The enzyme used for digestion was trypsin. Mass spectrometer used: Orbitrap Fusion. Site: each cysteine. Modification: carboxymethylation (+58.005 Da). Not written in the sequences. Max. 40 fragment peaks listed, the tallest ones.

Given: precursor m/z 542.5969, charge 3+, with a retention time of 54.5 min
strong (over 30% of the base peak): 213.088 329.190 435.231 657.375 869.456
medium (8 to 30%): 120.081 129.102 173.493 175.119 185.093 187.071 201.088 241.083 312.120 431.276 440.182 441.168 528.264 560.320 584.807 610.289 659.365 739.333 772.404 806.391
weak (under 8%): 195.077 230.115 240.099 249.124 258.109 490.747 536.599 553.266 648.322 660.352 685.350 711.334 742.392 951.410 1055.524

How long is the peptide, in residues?
The peptide is 14 residues long.

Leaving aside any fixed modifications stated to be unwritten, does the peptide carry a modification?
The answer is no.

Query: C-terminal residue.
It is arginine (R).

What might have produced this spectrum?
  QEAELGEPDPEQKR (prob. 99%)

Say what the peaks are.
657.375 → y5
329.190 → y5++
435.231 → y7++
869.456 → y7
213.088 → int(PD)
739.333 → b7-H2O
201.088 → int(EA)
175.119 → y1
528.264 → y9++
610.289 → b6-H2O
584.807 → y10++
312.120 → b3-NH3
187.071 → int(GE)
441.168 → b4-NH3
772.404 → y6
185.093 → int(PD-CO)
440.182 → b4-H2O
431.276 → y3
560.320 → y4
241.083 → b2-NH3
536.599 → prec-H2O+++
490.747 → y8-H2O++
951.410 → b9-H2O
240.099 → b2-H2O
230.115 → a2
1055.524 → y9
258.109 → b2
553.266 → b5-H2O

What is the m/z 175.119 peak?
It is y1 at m/z 175.119: the last residue (R), charge 1+.